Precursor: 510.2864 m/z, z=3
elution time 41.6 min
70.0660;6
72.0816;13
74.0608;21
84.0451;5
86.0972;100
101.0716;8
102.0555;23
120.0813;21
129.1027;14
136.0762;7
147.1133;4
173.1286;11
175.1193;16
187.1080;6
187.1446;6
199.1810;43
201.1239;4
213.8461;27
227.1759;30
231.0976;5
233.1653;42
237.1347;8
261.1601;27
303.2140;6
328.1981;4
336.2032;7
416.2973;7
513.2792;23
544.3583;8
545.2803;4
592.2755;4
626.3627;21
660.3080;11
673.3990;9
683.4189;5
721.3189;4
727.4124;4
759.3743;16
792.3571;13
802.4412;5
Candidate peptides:
* DRVAAITEEQLKR, 99%
Modified residues: none
Calculated monoisotopic mass: 1527.8369 Da
Share of listed intensity explained: 46%
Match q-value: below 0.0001
Organism: Cryptococcus neoformans
Residues the ladder does not order: D1-A5
Peak assignments:
70.0660;6 = ?
72.0816;13 = Imm-V
74.0608;21 = Imm-T
84.0451;5 = Imm-E-H2O
86.0972;100 = Imm-L/I
101.0716;8 = Imm-Q
102.0555;23 = Imm-E
120.0813;21 = ?
129.1027;14 = ?
136.0762;7 = ?
147.1133;4 = ?
173.1286;11 = ?
175.1193;16 = y1
187.1080;6 = ?
187.1446;6 = ?
199.1810;43 = ?
201.1239;4 = ?
213.8461;27 = ?
227.1759;30 = ?
231.0976;5 = ?
233.1653;42 = ?
237.1347;8 = ?
261.1601;27 = ?
303.2140;6 = y2
328.1981;4 = y5-H2O++
336.2032;7 = ?
416.2973;7 = y3
513.2792;23 = b5
544.3583;8 = y4
545.2803;4 = ?
592.2755;4 = ?
626.3627;21 = b6
660.3080;11 = ?
673.3990;9 = y5
683.4189;5 = ?
721.3189;4 = ?
727.4124;4 = b7
759.3743;16 = ?
792.3571;13 = ?
802.4412;5 = y6

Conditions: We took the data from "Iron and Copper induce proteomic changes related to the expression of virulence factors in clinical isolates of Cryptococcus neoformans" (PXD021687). Source species: Cryptococcus neoformans VNI. Experimental condition: strain: clinical isolate 2807 (VNI); material: cytoplasmic protein extract of yeast cells; medium: minimal medium. Cleavage enzyme: trypsin. What were the spectra measured on? Q Exactive HF.